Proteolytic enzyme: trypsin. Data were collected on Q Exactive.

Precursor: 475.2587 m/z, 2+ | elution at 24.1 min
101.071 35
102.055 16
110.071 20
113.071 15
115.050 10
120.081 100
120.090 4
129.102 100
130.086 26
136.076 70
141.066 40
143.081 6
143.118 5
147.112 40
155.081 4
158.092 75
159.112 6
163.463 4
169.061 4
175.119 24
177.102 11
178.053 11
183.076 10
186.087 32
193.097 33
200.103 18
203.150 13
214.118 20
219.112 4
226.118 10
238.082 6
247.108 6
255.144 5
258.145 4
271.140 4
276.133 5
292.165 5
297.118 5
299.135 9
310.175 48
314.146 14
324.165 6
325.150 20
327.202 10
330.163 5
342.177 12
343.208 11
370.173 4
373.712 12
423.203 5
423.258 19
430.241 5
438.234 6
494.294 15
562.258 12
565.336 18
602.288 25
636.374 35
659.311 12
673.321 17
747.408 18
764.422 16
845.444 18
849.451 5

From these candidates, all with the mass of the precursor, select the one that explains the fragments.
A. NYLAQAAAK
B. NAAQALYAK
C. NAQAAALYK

C, namely NAQAAALYK. b and y ion matches: 1 for A, 5 for B and 9 for C.

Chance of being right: 0.99
Annotated peaks: y1 = 147.11 | y2 = 310.18 | y3 = 423.26 | y4 = 494.29 | y5 = 565.34 | y6 = 636.37 | y7 = 764.42 | b2 = 186.09 | b3 = 314.15 | y1-H2O = 129.10 | y1-NH3 = 130.09 | y2-H2O = 292.17 | y7-NH3 = 747.41 | b2-NH3 = 169.06 | b3-NH3 = 297.12 | a2 = 158.09 | internal AAA = 214.12 | internal AQA = 271.14 | internal AAAL = 327.20 | internal AQAA = 342.18 | imm. Q = 101.07 | imm. Y = 136.08